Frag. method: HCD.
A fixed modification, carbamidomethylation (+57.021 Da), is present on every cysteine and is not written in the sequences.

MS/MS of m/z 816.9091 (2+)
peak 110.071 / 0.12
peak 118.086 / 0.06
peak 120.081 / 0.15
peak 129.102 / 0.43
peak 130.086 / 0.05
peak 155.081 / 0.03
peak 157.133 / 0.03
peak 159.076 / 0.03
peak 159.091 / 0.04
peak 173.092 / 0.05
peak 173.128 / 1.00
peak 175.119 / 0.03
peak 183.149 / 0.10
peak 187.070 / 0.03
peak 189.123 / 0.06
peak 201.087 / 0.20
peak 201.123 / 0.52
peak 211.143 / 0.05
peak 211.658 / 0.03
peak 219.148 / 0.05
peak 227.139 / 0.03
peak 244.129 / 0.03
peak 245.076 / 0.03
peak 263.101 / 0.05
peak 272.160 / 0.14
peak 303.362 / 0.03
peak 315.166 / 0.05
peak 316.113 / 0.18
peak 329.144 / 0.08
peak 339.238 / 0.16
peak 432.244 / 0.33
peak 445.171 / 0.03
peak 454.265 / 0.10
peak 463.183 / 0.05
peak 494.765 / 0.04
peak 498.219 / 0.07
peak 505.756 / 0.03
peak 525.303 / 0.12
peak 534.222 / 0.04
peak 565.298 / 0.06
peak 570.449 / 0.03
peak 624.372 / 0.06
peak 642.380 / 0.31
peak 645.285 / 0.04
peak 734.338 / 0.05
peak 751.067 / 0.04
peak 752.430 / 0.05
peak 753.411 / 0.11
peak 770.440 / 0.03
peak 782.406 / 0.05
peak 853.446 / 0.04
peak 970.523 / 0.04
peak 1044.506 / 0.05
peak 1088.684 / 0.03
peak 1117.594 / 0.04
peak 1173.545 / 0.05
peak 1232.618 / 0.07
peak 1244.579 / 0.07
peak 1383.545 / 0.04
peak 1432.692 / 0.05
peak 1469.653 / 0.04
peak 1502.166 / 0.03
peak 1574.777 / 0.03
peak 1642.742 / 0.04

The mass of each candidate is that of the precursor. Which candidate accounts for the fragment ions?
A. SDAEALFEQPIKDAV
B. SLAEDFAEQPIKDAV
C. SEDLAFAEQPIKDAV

Best fit: B

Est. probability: 0.99
Annotated peaks: 118.086 [y1 +V], 189.123 [y2 +A], 432.244 [y4 +KD], 642.380 [y6 +PI], 770.440 [y7 +Q], 970.523 [y9 +AE], 1117.594 [y10 +F], 1232.618 [y11 +D], 1432.692 [y13 +AE], 201.123 [b2 +SL], 272.160 [b3 +A], 734.338 [b7], 624.372 [y6-18], 752.430 [y7-18], 753.411 [y7-17], 498.219 [b5-18], 645.285 [b6-18], 173.128 [a2], 159.076 [internal DA-28], 173.092 [internal AE-28], 183.149 [internal PI-28], 187.070 [internal DA], 201.087 [internal AE], 211.143 [internal PI], 244.129 [internal KD], 245.076 [internal ED], 263.101 [internal DF], 315.166 [internal KDA], 316.113 [internal AED], 329.144 [internal AEQ], 339.238 [internal PIK], 454.265 [internal PIKD], 463.183 [internal AEDF], 525.303 [internal PIKDA], 120.081 [immonium F]